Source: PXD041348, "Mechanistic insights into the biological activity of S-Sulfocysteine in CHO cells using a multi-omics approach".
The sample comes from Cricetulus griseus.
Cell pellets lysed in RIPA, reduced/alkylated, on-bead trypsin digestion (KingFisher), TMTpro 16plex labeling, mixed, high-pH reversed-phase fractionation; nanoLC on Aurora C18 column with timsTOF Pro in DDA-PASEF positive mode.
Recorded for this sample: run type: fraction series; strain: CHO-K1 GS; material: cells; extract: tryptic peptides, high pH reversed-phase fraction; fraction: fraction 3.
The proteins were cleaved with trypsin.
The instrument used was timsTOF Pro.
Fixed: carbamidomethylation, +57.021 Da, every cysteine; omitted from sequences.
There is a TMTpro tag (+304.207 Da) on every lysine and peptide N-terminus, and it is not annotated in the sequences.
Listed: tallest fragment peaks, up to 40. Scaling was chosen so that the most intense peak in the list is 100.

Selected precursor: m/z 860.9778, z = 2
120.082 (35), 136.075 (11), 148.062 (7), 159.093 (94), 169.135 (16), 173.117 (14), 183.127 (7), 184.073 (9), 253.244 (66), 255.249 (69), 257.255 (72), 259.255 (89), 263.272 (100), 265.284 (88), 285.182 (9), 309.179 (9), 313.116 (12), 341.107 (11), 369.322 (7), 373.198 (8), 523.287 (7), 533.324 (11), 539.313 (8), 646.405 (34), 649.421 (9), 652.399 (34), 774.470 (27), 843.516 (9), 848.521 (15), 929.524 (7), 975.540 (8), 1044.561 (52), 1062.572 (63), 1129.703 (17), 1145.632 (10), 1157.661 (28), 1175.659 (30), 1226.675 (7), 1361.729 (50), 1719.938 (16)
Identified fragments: 148.06 y1 +E; 533.32 b2 +EV; 646.41 b3 +I; 774.47 b4 +Q; 975.54 b6 +SN; 1062.57 b7 +S; 1175.66 b8 +L; 1361.73 b9 +W; 1044.56 b7-H2O; 1157.66 b8-H2O; 159.09 immonium W
Shortlist:
  EVIQSNSLWLVE | near certain, 99%
Mods: only the fixed ones
Molecular formula: C72[13C]7H126N16[15N]2O24
Monoisotopic mass: 1719.9368 Da
Precursor mass error: +2.5 ppm
Explained intensity: 34%
Bond coverage: 8 of 11
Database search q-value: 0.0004
Protein's organism: Cricetulus griseus
Observed mass: 1719.941 Da
Termini: one end was not made by the enzyme
Order not fixed by the main ion series: E1-V2, S5-N6, L10-V11